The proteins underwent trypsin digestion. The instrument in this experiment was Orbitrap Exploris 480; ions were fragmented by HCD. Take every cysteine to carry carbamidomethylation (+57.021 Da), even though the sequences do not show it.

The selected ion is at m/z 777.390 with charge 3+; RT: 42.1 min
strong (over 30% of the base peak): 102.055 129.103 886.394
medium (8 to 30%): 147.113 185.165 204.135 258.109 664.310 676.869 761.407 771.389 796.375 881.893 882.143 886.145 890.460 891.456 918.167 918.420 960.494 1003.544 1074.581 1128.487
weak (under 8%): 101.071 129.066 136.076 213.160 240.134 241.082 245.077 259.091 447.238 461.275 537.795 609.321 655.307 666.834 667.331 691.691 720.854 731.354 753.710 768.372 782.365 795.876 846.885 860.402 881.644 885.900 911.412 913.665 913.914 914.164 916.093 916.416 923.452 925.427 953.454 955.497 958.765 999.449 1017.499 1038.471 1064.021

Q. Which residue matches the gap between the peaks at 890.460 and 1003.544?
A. Taking the difference yields 113.084, in agreement with leucine or isoleucine (L/I), residue mass 113.084.

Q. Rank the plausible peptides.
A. AGEYKDYTAEKAIEGKDSAVGK, high, 99%

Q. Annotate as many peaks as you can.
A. 147.113 -> y1, 204.135 -> y2, 461.275 -> y5, 890.460 -> y9, 1003.544 -> y10, 1074.581 -> y11, 537.795 -> y11(2+), 891.456 -> y17(2+), 955.497 -> y18(2+), 691.691 -> y19(3+), 753.710 -> y21(3+), 129.066 -> b2, 258.109 -> b3, 999.449 -> b9, 1128.487 -> b10, 664.310 -> b12(2+), 720.854 -> b13(2+), 1064.021 -> b20(2+), 129.103 -> y1-18, 655.307 -> b12-18(2+), 101.071 -> a2, 771.389 -> p-18(3+), 102.055 -> imm(E), 136.076 -> imm(Y)